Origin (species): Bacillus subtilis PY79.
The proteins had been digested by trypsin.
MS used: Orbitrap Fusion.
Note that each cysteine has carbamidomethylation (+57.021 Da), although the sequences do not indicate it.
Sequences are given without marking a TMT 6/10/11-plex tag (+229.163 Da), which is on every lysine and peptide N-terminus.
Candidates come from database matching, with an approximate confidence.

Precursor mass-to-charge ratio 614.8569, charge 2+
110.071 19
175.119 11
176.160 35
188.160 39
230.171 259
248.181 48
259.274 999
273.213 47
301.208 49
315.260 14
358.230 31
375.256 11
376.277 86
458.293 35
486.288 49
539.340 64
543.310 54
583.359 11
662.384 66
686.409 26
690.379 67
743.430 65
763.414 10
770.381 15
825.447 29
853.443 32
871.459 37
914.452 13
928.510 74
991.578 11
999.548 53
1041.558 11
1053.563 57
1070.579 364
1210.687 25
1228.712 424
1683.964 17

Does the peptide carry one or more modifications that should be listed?
None to report.

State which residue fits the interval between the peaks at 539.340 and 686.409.
The residue matching the gap of 147.069 is phenylalanine (F), residue mass 147.068.

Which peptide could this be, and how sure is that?
AGQGFYK 0.99

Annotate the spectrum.
| m/z | ion |
|---|---|
| 376.277 | y1 |
| 539.340 | y2 |
| 686.409 | y3 |
| 743.430 | y4 |
| 928.510 | y6 |
| 301.208 | b1 |
| 358.230 | b2 |
| 486.288 | b3 |
| 543.310 | b4 |
| 690.379 | b5 |
| 853.443 | b6 |
| 273.213 | a1 |
| 458.293 | a3 |
| 662.384 | a5 |
| 825.447 | a6 |
| 1228.712 | precursor |
| 230.171 | whole tag |